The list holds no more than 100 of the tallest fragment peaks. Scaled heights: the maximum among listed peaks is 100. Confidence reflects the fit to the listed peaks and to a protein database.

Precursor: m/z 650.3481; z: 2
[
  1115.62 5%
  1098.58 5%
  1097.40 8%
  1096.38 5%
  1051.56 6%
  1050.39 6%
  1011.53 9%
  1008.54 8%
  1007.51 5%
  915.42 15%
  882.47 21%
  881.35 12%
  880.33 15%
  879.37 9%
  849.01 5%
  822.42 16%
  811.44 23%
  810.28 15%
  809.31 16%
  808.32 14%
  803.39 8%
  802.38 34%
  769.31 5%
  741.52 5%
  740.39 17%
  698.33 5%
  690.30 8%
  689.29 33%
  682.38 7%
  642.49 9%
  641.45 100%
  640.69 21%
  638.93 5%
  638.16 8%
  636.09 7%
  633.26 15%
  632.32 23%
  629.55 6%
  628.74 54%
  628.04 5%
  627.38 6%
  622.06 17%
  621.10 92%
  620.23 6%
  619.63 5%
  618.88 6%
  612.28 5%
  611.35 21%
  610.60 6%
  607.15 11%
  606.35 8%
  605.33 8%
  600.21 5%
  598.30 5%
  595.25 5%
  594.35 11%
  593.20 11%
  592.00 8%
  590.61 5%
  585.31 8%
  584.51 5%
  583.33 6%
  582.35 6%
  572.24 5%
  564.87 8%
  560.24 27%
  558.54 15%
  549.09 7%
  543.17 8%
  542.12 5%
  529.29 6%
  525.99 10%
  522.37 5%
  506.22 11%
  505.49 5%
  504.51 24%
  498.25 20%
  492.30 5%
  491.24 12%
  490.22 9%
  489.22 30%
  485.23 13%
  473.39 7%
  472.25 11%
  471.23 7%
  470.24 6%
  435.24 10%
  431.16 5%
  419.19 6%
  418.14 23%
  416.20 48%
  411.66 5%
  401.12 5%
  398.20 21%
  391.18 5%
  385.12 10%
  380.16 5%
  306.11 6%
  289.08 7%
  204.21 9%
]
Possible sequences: {"LAAEILEAAENR": 0.90}
PTMs: none; Mass error: -1.1 ppm; Matched intensity: 37%; Cleavages seen: 8 of 11; Protein match: Small ribosomal subunit protein uS7 (rpsG, A0A1E7YQM9); Protein positions: 120-131
Ion assignments: 289.08 y2, 385.12 b4, 401.12 y3-NH3, 418.14 y3, 419.19 y3 iso1, 470.24 a5, 471.23 y4-H2O, 489.22 y4, 490.22 y4 iso1, 498.25 b5, 558.54 y10++, 560.24 y5, 583.33 a6, 611.35 b6, 612.28 b6 iso1, 641.45 precursor-H2O++, 689.29 y6, 690.30 y6 iso1, 740.39 b7, 741.52 b7 iso1, 802.38 y7, 803.39 y7 iso1, 811.44 b8, 882.47 b9, 915.42 y8, 1011.53 b10, 1115.62 y10

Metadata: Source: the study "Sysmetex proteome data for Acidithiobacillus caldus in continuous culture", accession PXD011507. The sample originates from Acidithiobacillus caldus. Sample details: strain: DSM 8584; genome: GCF_000175575.2; setting: axenic continuous culture, 38 °C; medium: Mackintosh basal salt medium with 5 mM potassium tetrathionate, pH 2.0. Protein cleavage by trypsin. Instrument: LTQ Orbitrap Elite, CID. Fragment m/z values are accurate only to about 0.5.